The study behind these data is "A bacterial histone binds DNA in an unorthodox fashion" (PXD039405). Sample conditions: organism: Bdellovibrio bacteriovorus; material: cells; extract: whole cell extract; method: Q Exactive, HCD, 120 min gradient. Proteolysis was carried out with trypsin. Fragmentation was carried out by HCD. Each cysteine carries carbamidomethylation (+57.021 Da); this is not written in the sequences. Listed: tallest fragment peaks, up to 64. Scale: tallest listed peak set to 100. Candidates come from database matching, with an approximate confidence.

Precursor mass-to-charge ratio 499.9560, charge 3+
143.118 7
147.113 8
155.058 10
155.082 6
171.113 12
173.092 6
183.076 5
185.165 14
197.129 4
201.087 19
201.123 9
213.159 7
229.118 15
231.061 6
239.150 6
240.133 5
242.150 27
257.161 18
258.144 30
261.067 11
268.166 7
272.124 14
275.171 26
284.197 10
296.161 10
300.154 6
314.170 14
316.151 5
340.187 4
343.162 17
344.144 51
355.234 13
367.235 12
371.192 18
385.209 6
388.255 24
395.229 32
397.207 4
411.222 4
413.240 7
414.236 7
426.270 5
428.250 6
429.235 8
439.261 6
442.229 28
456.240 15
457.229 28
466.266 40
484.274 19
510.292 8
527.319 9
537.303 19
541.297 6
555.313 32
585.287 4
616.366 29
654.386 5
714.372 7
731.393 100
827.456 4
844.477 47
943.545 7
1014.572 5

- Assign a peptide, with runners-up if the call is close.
  EAIVAAVIDDLLQK
Assignment confidence: 0.99

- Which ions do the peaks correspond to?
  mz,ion
143.118,internal VA-CO
147.113,y1
171.113,internal VA
173.092,a2
183.076,b2-H2O
185.165,internal IV-CO
201.087,b2
201.123,internal ID-CO
213.159,internal IV
229.118,internal ID
231.061,internal DD
242.150,internal LQ
257.161,y2-H2O
258.144,y2-NH3
275.171,y2
284.197,internal AIV
296.161,b3-H2O
314.170,b3
344.144,internal IDD
355.234,internal LLQ
388.255,y3
395.229,b4-H2O
413.240,b4
457.229,internal IDDL
466.266,b5-H2O
484.274,b5
527.319,a6
537.303,b6-H2O
555.313,b6
616.366,y5
654.386,b7
714.372,y6-NH3
731.393,y6
827.456,y7-NH3
844.477,y7
943.545,y8

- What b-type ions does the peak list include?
  b2, b3, b4, b5, b6 and b7.

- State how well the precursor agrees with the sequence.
  Theoretical m/z = 499.9556, thus error = +0.8 ppm.

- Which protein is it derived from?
  Transcriptional regulator (AZI87_11210, A0A162G6S9, Bdellovibrio bacteriovorus), residues 72 to 85; number of other genes with the same peptide: 3.